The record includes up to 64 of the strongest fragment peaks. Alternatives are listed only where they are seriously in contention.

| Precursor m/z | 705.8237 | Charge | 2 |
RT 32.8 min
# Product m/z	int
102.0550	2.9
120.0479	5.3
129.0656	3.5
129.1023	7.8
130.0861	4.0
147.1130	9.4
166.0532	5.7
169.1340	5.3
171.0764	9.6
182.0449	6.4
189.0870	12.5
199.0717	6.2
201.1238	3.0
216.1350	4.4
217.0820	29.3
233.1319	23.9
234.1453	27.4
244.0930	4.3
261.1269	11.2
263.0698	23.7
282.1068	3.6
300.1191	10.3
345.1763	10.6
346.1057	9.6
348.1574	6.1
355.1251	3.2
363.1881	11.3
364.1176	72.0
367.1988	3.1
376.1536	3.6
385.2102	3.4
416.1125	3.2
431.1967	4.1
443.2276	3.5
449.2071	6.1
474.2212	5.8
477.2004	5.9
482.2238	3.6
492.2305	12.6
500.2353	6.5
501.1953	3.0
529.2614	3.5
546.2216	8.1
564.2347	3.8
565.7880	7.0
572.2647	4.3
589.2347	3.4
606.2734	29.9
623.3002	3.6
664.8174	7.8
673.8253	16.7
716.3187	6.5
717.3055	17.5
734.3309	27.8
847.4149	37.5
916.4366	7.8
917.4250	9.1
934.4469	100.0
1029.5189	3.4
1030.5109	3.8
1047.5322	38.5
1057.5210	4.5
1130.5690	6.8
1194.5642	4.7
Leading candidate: TDM(ox)LSLQNEESK (low); TDM(ox)LSIQNEESK (low)
These differ only by I and L, which have the same mass.
Assignments for the leading candidate: 147.11 y(1), 234.15 y(2), 363.19 y(3), 492.23 y(4), 606.27 y(5), 734.33 y(6), 847.41 y(7), 934.45 y(8), 1047.53 y(9), 1194.56 y(10), 217.08 b(2), 364.12 b(3), 477.20 b(4), 564.23 b(5), 129.10 y(1)-H2O, 130.09 y(1)-NH3, 216.14 y(2)-H2O, 345.18 y(3)-H2O, 474.22 y(4)-H2O, 716.32 y(6)-H2O, 717.31 y(6)-NH3, 916.44 y(8)-H2O, 917.43 y(8)-NH3, 1029.52 y(9)-H2O, 1030.51 y(9)-NH3, 1130.57 y(10)-CH4SO, 199.07 b(2)-H2O, 300.12 b(3)-CH4SO, 346.11 b(3)-H2O, 500.24 b(5)-CH4SO, 546.22 b(5)-H2O, 189.09 a(2), 449.21 a(4), 673.83 precursor-CH4SO^2, 201.12 LS internal, 233.13 M(ox)L-CO internal, 244.09 NE internal, 261.13 M(ox)L internal, 263.07 DM(ox) internal, 348.16 M(ox)LS internal, 376.15 DM(ox)L internal, 443.23 SLQN internal, 501.20 QNEE internal, 102.06 immonium E

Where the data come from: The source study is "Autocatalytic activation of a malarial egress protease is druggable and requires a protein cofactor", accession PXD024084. Species sampled: Plasmodium falciparum 3D7. Conditions of this sample: material: schizonts (in human erythrocytes); extract: anti-HA immunoprecipitate, SDS-PAGE gel band; fraction: gel band F. The proteins were cleaved with trypsin. Instrument used: Orbitrap Fusion Lumos. Fragmentation used: HCD.